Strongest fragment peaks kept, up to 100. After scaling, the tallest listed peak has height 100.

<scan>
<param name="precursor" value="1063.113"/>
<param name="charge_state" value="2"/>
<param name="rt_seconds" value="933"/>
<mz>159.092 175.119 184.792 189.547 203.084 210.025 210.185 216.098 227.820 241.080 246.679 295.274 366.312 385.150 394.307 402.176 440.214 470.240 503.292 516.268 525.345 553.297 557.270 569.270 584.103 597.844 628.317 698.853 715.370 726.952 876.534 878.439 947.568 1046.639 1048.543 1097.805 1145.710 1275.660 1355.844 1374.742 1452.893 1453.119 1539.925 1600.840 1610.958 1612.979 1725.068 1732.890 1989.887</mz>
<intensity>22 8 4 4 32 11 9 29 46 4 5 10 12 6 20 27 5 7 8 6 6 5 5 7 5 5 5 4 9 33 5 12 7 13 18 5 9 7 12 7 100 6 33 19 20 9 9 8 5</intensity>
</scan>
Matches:
  TNWLASPPLVVAFGLLGTIR - very strong
Elemental formula: C101H161N25O25; Explained intensity: 50%; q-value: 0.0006
Marked peaks:
m/z 159.092: imm. W
m/z 175.119: y1
m/z 216.098: b2
m/z 385.150: b3-NH3
m/z 402.176: b3
m/z 569.270: b5-NH3
m/z 726.952: y14 2+
m/z 876.534: y8
m/z 947.568: y9
m/z 1046.639: y10
m/z 1145.710: y11
m/z 1355.844: y13
m/z 1452.893: y14
m/z 1539.925: y15
m/z 1610.958: y16

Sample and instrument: Enzyme used for proteolysis: trypsin. Measurements were performed with Orbitrap Exploris 240 as the instrument.